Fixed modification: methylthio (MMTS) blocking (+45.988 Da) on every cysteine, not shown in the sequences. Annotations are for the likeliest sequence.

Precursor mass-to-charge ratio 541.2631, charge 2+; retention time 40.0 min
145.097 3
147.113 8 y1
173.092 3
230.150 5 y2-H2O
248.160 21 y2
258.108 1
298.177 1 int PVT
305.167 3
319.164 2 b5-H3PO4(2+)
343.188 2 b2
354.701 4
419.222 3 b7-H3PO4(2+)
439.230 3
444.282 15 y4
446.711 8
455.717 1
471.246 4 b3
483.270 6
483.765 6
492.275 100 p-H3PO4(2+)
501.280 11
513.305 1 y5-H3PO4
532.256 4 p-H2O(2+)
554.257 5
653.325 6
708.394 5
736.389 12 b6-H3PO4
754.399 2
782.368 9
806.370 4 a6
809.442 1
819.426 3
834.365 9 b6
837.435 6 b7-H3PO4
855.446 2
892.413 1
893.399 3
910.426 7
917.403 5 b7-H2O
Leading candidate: RWQS[+79.9663]PVTK [0.99]
Modified residues: phosphorylation on S4
Formula: C45H73N14O15P
Calculated mass: 1080.5117 Da
Mass error: -0.1 ppm
Protein: Serine/arginine repetitive matrix protein 1 (Srrm1, Q52KI8)
Location: 547-554
Precursor neutral mass: 1080.512 Da
Order not shown by the fragments: R1-W2, P5-V6

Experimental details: Sample source (organism): Mus musculus. Sample details: strain: TSGFP trophoblast stem cell line; material: trophoblast stem cells; genotype: Tbl1x-3xFlag overexpression; treatment: PD0325901; dose: 3 µM; extract: anti-FLAG co-immunoprecipitation of nuclear extract, on-bead digest; method: Orbitrap Fusion Lumos. Digestion: trypsin. Fragmentation | HCD.